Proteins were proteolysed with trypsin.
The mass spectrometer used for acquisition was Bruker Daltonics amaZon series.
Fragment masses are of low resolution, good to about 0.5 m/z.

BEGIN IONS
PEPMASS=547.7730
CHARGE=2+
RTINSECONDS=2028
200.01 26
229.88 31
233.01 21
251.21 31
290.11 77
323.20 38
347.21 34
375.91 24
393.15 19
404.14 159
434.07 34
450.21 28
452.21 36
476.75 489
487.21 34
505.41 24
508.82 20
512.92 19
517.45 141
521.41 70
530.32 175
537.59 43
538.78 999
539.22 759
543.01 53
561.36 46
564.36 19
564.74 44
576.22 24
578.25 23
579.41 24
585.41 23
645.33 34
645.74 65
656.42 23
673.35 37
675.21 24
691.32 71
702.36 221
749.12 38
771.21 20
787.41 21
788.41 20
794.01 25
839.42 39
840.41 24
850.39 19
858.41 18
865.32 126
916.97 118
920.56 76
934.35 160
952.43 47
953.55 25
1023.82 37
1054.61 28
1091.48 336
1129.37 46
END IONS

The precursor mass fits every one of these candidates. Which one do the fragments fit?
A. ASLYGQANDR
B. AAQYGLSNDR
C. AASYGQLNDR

Select C (AASYGQLNDR). Matched b and y ions: 5 for A, 8 for B and 16 for C.

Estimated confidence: 0.99
Assignments: precursor-18^2 = 538.78, y8^2 = 476.75, y6 = 702.36, y8-18 = 934.35, y3 = 404.14, y4 = 517.45, y7 = 865.32, y2 = 290.11, b7 = 691.32, y8 = 952.43, y5^2 = 323.20, b7-18 = 673.35, y5 = 645.33, b5 = 450.21, y8+i = 953.55, b6 = 578.25, b8-18 = 787.41, b4 = 393.15